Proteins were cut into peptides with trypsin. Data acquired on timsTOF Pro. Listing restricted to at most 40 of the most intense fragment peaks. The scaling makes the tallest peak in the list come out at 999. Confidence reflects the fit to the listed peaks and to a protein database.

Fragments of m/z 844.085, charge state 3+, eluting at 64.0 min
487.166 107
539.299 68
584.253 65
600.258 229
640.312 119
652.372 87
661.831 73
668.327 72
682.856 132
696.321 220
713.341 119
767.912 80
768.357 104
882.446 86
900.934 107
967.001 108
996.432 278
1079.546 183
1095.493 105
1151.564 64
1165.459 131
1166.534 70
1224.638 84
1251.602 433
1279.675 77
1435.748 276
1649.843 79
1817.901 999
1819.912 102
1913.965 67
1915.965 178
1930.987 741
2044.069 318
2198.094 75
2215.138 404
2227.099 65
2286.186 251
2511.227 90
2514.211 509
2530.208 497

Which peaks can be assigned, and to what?
b6 600.258, y11++ 640.312, internal PDRAVL 652.372, b13++ 682.856, b7-NH3 696.321, b7 713.341, b15++ 767.912, y6 768.357, y16-NH3++ 900.934, y8 996.432, y19++ 1079.546, y9 1095.493, y10 1166.534, b14 1435.748, y16 1817.901, y17-NH3 1913.965, y17 1930.987, y18 2044.069, y20-NH3 2198.094, y20 2215.138, y21 2286.186

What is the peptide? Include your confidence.
DEAGNIIPDRAVLAVNNEYTNNK (prob. 0.99)

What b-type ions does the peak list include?
b6, b7, b13, b14 and b15.

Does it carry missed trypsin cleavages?
The count is 1, after R10.

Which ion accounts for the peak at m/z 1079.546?
At m/z 1079.546 the ion is y19++, which denotes the last 19 residues (NIIPDRAVLAVNNEYTNNK), charge 2+.

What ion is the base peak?
mz=1817.901; ion=y16; description=the last 16 residues (PDRAVLAVNNEYTNNK), charge 1+